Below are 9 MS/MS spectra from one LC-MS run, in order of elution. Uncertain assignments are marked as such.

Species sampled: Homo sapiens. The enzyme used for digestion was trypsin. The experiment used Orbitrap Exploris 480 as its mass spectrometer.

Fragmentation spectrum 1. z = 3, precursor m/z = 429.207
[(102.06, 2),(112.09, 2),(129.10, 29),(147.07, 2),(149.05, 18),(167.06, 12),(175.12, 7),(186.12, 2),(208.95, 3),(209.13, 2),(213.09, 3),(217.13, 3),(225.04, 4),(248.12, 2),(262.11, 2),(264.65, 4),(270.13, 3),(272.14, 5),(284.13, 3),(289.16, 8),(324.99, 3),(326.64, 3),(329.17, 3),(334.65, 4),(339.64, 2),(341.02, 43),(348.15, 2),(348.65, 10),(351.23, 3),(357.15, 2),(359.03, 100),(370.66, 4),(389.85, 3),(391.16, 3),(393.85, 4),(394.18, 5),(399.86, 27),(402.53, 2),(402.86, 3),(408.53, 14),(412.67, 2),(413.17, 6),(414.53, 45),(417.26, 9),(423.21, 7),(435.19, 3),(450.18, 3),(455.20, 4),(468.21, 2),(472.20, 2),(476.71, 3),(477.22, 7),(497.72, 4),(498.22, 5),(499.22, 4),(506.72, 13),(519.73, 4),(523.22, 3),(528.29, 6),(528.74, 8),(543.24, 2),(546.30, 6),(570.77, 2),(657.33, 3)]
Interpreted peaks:
102.06 E immonium
112.09 R-NH3 immonium
175.12 y1
209.13 y3(2+)
264.65 y4-H2O(2+)
272.14 y2-NH3
289.16 y2
348.15 y5-H2O(2+)
357.15 y5(2+)
370.66 b6(2+)
412.67 y6-H2O(2+)
417.26 y3
423.21 prec-H2O(3+)
435.19 b7(2+)
472.20 y7(2+)
499.22 b8(2+)
519.73 y8-H2O(2+)
528.29 y4-H2O
528.74 y8(2+)
546.30 y4
Sequence: TKLTEEEKNR with a calcium ion in place of two protons (+37.947 Da) (unlocalised)
Probability: 0.90
Protein's organism: Bos taurus

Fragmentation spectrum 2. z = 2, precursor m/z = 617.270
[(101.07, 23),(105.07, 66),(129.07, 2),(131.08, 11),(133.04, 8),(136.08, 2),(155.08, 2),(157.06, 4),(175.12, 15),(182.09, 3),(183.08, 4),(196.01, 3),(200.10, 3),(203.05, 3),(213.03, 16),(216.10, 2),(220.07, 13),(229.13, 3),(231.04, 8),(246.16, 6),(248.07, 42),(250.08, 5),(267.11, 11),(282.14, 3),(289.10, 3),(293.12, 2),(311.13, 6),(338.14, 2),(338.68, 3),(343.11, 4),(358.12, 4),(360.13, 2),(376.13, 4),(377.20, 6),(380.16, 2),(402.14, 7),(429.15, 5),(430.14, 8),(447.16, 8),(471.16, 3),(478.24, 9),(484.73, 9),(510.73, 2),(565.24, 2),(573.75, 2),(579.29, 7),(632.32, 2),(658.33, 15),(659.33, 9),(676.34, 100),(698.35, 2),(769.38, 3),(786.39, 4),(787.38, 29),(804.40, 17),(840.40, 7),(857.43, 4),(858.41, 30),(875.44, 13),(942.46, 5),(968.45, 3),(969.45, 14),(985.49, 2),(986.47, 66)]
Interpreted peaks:
101.07 Q immonium
133.04 C(cam) immonium
155.08 int AQ(-nh3)-CO
175.12 y1
183.08 int AQ(-nh3)
200.10 int QA
220.07 a2
229.13 y2-NH3
246.16 y2
248.07 b2
289.10 int C(cam)Q
311.13 int QAQ(-nh3)
338.68 y6(2+)
358.12 b3-H2O
360.13 int C(cam)QA
376.13 b3
377.20 y3
429.15 b4-H2O
430.14 b4-NH3
447.16 b4
471.16 int C(cam)QAQ(-nh3)
478.24 y4
484.73 y9-H2O(2+)
565.24 y10-NH3(2+)
573.75 y10(2+)
579.29 y5
658.33 y6-H2O
676.34 y6
787.38 y7
840.40 y8-H2O
858.41 y8
969.45 y9-NH3
986.47 y9
Sequence: SC(cam)QAQ(-nh3)PTTMAR
Probability: 0.50
Not ruled out: SC(cam)Q(-nh3)AQPTTMAR (0.15); something unlisted (0.35)
Positional isomers that this scan does not fully resolve.

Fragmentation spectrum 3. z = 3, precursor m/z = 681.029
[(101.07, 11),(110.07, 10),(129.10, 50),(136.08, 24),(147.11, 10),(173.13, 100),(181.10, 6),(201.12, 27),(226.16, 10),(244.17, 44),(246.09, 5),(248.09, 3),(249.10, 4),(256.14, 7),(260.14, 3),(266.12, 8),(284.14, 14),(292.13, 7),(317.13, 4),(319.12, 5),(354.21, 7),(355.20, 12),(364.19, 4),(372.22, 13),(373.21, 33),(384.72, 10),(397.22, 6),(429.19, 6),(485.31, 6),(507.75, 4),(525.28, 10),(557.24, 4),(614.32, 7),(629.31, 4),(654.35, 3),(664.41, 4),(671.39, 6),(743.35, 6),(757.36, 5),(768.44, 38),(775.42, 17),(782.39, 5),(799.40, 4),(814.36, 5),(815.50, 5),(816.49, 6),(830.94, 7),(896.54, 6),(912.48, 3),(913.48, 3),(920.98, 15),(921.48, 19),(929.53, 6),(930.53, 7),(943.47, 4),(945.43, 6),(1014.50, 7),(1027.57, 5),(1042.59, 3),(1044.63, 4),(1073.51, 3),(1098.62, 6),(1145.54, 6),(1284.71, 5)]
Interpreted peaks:
101.07 Q immonium
110.07 H immonium
129.10 y1-H2O
136.08 Y immonium
147.11 y1
173.13 a2
201.12 b2
226.16 y2-H2O
244.17 y2
256.14 int PW-CO
260.14 int MK
266.12 int QH
284.14 int PW
292.13 int YQ
354.21 y3-H2O
355.20 y3-NH3
364.19 b3
372.22 y3
384.72 y6(2+)
397.22 int PWI
429.19 int YQH
485.31 y4
507.75 b8(2+)
525.28 int PWIQ
614.32 y14(3+)
629.31 b5
671.39 y5
757.36 b6
768.44 y6
775.42 y12(2+)
830.94 y13-NH3(2+)
896.54 y7
920.98 y14(2+)
921.48 y14(2+)+i
943.47 b7
1014.50 b8
1027.57 y8
1098.62 y9
1145.54 b9
1284.71 y10
Sequence: TVYQHQK(cm)AMKPWIQPK
Probability: 0.75
Not ruled out: something unlisted (0.25)

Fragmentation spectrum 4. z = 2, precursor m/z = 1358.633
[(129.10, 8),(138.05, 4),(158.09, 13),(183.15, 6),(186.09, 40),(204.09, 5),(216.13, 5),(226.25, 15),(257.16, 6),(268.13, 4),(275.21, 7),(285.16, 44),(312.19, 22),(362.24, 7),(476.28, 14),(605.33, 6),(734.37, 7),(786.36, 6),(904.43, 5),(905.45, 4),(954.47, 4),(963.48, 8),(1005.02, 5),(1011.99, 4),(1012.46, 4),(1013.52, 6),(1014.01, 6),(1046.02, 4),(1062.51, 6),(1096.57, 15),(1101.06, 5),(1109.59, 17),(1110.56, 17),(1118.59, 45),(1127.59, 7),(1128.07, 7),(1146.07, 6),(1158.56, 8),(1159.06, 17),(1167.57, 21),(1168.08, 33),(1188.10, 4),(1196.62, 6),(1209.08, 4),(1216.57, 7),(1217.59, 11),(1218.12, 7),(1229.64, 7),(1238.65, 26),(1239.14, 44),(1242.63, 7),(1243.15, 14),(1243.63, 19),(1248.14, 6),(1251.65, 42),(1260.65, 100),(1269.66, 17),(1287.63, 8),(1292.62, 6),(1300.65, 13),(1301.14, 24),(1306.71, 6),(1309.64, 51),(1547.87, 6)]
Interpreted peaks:
129.10 y1-H2O
158.09 a2
186.09 b2
257.16 a3
268.13 b3-NH3
275.21 y2
285.16 b3
312.19 int PIT
362.24 y3
476.28 y4
605.33 y5
734.37 y6
904.43 y8-H3PO4
1011.99 y17-H3PO4(2+)
1012.46 y16(2+)
1062.51 y18-H3PO4(2+)
1167.57 y20-H3PO4(2+)
1168.08 y20-H3PO4(2+)+i
1216.57 y20(2+)
1292.62 y22-H2O(2+)
1306.71 b12
1309.64 prec-H3PO4(2+)
1547.87 b14
Sequence: NAVPITPTLNREQLS(ph)TS(ph)EENSKK
Probability: 0.65
Not ruled out: NAVPITPTLNREQLS(ph)T(ph)SEENSKK (0.20); NAVPITPTLNREQLST(ph)S(ph)EENSKK (0.10)
Positional isomers that this scan does not fully resolve.
Protein's organism: Bos taurus

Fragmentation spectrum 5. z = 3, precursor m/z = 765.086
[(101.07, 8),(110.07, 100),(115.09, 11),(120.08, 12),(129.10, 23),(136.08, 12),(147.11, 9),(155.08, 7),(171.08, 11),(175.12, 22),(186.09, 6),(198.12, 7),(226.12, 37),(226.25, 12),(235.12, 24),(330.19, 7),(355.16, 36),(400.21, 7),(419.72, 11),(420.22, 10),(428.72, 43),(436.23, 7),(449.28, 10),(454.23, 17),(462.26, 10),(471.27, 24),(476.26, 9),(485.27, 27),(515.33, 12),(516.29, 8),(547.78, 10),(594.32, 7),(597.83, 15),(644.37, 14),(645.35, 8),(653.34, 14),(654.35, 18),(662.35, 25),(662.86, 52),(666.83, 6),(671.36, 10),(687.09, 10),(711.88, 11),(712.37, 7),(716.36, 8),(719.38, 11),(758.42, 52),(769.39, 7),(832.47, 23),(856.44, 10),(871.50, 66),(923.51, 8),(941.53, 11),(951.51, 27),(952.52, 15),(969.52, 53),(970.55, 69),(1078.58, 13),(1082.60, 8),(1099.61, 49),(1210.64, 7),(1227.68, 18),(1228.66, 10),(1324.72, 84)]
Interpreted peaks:
101.07 Q immonium
110.07 H immonium
175.12 y1
186.09 int QG
198.12 int PQ-CO
226.12 int PQ
235.12 b2
330.19 b3-H2O
355.16 int PQE
400.21 b6(2+)
419.72 b7-H2O(2+)
420.22 b7-NH3(2+)
428.72 b7(2+)
436.23 int HQGL
454.23 int PQEV
476.26 b8-H2O(2+)
485.27 b8(2+)
515.33 y4
516.29 b4-H2O
597.83 b10(2+)
644.37 y5
653.34 b5-H2O
654.35 b5-NH3
662.35 b11(2+)
662.86 y11(2+)
671.36 b5
711.88 b12(2+)
719.38 int PIK(cm)HQG
758.42 y6
856.44 b7
871.50 y7
941.53 a8
951.51 b8-H2O
969.52 b8
970.55 y8
1078.58 y18(2+)
1082.60 y9-NH3
1099.61 y9
1210.64 y10-NH3
1227.68 y10
1324.72 y11
Sequence: HPIK(cm)HQGLPQEVLNENLLR
Probability: 0.75
Not ruled out: something unlisted (0.25)

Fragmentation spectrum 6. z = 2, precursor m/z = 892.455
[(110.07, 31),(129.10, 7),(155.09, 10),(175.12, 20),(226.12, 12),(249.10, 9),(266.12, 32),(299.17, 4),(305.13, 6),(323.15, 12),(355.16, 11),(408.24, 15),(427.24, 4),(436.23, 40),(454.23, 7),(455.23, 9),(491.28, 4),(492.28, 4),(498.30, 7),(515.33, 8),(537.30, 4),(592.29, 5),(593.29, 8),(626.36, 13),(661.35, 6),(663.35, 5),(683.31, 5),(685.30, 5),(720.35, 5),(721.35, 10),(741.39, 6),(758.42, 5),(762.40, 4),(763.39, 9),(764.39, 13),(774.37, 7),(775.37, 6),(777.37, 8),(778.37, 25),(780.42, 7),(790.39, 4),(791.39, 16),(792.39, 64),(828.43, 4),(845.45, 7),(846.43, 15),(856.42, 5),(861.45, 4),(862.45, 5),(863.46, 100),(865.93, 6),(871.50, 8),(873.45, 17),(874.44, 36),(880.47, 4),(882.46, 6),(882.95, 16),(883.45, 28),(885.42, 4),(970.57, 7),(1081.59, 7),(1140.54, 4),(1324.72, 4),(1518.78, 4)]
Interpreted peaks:
110.07 H immonium
175.12 y1
249.10 b2-NH3
266.12 b2
299.17 int QGL
305.13 b3-H2O
323.15 b3
408.24 a4
436.23 b4
498.30 y4-NH3
515.33 y4
626.36 y5-H2O
661.35 b6
683.31 b12-H2O(2+)
741.39 y6-NH3
758.42 y6
871.50 y7
883.45 prec-H2O(2+)
970.57 y8
1140.54 b10
1518.78 y13
Sequence: HQGLPQEVLNENLLR with an aluminium ion in place of three protons (+23.958 Da) (unlocalised)
Probability: 0.90
Protein's organism: Bos taurus

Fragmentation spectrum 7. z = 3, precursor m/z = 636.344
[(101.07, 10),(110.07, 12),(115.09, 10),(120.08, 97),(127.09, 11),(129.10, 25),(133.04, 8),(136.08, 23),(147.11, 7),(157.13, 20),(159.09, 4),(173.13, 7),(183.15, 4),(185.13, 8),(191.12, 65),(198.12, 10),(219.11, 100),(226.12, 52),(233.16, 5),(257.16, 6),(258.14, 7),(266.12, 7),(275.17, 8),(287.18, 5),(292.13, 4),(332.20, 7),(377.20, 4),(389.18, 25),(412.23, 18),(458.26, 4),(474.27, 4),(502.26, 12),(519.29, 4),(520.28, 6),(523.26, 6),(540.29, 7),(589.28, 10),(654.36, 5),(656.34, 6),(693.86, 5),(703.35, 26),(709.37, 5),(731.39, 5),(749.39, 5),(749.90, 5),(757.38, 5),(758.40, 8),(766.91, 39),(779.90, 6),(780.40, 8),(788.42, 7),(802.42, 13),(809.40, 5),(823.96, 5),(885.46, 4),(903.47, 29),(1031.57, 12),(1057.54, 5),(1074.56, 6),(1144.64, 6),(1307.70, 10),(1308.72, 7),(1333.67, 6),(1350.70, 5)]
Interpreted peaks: no ion series assigned
Sequence: unassigned

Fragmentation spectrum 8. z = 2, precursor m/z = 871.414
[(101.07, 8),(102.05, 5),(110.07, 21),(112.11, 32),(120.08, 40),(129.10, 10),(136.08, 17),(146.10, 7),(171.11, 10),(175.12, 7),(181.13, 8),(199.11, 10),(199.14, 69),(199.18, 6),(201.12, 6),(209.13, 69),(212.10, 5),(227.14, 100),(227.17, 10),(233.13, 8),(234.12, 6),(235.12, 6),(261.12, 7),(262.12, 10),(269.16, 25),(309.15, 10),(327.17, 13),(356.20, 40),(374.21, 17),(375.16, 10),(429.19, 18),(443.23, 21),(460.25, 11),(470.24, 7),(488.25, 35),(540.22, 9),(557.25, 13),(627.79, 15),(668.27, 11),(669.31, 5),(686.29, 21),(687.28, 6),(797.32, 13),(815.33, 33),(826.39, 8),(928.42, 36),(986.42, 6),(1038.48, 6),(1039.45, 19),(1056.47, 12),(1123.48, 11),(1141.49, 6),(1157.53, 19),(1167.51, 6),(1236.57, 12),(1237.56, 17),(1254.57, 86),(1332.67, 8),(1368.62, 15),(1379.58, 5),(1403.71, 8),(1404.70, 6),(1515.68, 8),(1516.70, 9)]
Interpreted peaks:
101.07 Q immonium
102.05 E immonium
110.07 H immonium
112.11 a1
120.08 F immonium
171.11 int PT-CO
199.11 int PT
199.14 a2
209.13 b2-H2O
212.10 int NP
227.14 b2
234.12 int FN-CO
262.12 int FN
269.16 y2
309.15 int PTQ-H2O
327.17 int PTQ
356.20 b3-H2O
374.21 b3
429.19 y3
460.25 a4
470.24 b4-H2O
488.25 b4
540.22 y4-NH3
557.25 y4
627.79 y10(2+)
668.27 y5-H2O
686.29 y5
797.32 y6-H2O
815.33 y6
928.42 y7
1039.45 y8-NH3
1056.47 y8
1157.53 y9
1236.57 y10-H2O
1254.57 y10
1368.62 y11
1515.68 y12
Sequence: (+26)-LSFNPTQLEEQC(cam)HI
Probability: 0.85
Not ruled out: something unlisted (0.15)
Explained intensity: 80%
Protein's organism: Bos taurus

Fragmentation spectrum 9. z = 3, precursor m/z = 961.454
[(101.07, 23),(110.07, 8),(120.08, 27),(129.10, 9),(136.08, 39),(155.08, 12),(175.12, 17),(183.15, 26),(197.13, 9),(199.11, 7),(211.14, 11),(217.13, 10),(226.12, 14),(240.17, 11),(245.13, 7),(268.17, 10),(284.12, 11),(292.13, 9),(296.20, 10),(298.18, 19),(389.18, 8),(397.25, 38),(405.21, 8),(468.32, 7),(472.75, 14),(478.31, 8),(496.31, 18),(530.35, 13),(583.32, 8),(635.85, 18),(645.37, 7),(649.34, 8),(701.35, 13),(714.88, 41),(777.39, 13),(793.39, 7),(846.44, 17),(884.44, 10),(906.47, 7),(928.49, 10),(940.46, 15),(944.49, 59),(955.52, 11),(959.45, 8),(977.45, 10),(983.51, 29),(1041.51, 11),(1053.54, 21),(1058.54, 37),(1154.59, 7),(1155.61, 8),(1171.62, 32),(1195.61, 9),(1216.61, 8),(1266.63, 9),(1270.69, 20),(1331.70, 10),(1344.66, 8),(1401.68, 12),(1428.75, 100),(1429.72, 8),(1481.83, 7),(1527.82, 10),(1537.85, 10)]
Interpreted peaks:
175.12 y1
884.44 b7
955.52 a8
977.45 y9-H3PO4
983.51 b8
1266.63 b11
Sequence: RELEELNVPGEIVESLSSSEES(ph)ITR
Probability: 0.15
Not ruled out: RELEELNVPGEIVESLS(ph)SSEESITR (0.15); RELEELNVPGEIVESLSSS(ph)EESITR (0.10); RELEELNVPGEIVESLSS(ph)SEESITR (0.10); something unlisted (0.50)
Positional isomers that this scan does not fully resolve.